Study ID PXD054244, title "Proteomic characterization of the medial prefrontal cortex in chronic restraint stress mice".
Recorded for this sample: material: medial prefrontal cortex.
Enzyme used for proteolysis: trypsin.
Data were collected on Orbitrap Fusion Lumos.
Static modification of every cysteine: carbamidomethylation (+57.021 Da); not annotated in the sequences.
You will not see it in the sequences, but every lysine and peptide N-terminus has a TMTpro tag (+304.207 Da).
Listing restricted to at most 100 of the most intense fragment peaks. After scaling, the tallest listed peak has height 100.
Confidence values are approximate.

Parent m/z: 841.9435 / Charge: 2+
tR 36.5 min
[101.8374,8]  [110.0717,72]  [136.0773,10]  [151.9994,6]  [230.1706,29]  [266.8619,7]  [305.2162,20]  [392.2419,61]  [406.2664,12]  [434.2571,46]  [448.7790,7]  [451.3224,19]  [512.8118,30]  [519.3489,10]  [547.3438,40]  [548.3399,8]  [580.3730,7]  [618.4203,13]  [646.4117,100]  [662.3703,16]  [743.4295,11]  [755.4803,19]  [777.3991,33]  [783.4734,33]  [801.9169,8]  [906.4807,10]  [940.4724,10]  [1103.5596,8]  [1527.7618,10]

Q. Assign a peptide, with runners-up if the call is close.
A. ELDDYYEK, very high

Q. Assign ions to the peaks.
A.
136.08: imm. Y
305.22: whole tag
406.27: a1+
434.26: b1+
451.32: y1+
519.35: a2+
547.34: b2+
662.37: b3+
743.43: y3+
777.40: b4+
940.47: b5+

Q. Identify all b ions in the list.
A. b1, b2, b3, b4 and b5.